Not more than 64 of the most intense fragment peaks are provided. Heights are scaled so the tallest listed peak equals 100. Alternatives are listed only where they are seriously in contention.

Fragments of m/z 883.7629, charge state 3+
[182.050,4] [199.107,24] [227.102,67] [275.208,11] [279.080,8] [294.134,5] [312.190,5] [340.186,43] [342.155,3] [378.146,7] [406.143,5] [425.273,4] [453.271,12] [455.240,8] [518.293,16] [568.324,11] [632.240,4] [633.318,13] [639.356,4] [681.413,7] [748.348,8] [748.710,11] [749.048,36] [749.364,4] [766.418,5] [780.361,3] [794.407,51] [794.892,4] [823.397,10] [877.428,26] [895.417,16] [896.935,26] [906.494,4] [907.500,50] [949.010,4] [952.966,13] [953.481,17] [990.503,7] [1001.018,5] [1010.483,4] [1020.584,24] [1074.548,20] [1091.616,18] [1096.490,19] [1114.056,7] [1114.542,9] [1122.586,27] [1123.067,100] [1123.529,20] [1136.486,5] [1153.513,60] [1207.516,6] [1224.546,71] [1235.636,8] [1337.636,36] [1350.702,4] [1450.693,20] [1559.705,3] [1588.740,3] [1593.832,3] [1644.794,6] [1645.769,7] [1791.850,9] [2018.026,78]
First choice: C(pyrocam)YVPELIFGHLLAGSNFDDNEKK
Conf.: more likely than not
Also possible: -
Neutral mass: 2648.267 Da
Annotated peaks: 275.21 y2 | 518.29 y4 | 633.32 y5 | 748.35 y6 | 895.42 y7 | 1096.49 y9 | 1153.51 y10 | 1224.55 y11 | 1337.64 y12 | 1450.69 y13 | 1644.79 y15 | 1791.85 y16 | 952.97 y17^2 | 2018.03 y18 | 1122.59 y20^2 | 748.71 y20^3 | 406.14 b3 | 632.24 b5 | 1123.53 b20^2 | 1136.49 y10-NH3 | 1207.52 y11-NH3 | 1001.02 y18-NH3^2 | 1114.06 y20-NH3^2 | 279.08 a2 | 378.15 a3 | 199.11 int. PE-CO | 227.10 int. PE | 340.19 int. PEL | 342.16 int. FGH | 453.27 int. PELI | 455.24 int. IFGH

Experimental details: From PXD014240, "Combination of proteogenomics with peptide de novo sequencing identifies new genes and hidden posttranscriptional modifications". Derived from Sordaria macrospora. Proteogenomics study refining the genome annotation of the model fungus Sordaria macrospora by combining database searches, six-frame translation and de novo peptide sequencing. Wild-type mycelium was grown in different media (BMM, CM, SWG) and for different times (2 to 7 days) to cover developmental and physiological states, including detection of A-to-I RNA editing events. Experimental condition: strain: R19027 (wild type); genotype: wild type; genome: PRJNA391581; material: mycelium; time: 7 days; medium: BMM liquid medium; method: trypsin digestion, pH 8. Digest: trypsin.